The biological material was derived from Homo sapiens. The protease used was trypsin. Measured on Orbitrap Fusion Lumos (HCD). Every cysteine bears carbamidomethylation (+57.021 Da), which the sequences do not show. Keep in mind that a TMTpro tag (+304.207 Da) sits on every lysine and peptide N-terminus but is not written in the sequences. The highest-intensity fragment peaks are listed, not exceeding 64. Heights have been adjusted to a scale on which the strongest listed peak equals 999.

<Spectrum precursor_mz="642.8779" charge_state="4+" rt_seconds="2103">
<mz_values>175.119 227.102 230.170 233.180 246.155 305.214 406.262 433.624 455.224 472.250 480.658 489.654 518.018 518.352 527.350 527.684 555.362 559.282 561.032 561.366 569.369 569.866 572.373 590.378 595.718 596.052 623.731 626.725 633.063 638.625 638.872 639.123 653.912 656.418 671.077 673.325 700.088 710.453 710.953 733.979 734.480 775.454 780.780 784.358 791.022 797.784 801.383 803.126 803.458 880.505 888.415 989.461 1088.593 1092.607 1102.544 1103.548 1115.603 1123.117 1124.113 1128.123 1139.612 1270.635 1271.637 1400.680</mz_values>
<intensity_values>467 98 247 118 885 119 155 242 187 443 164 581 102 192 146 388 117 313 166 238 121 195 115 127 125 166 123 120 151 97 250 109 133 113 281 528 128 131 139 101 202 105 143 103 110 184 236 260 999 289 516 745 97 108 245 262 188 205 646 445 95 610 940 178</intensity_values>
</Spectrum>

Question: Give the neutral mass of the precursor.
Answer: Take the m/z, subtract 1.00728, multiply what remains by 4, and you get 2567.482 Da.

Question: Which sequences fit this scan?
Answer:
* KKEPAITSQNSPEAR (confident)

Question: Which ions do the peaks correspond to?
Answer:
1271.637: y12+i
246.155: y2
989.461: y9
1270.635: y12
489.654: b5^3
673.325: y6
888.415: y8
175.119: y1
472.250: y4
559.282: y5
1103.548: y10+i
638.872: parent-NH3^4+i
1102.544: y10
433.624: b3^3
561.366: b7^3+i
801.383: y7
455.224: y4-NH3
561.032: b7^3
527.350: b6^3
305.214: whole tag
639.123: parent-NH3^4+2i
784.358: y7-NH3
733.979: b5^2
638.625: parent-NH3^4

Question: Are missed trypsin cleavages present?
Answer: Yes; the enzyme missed 2, after K1 and K2.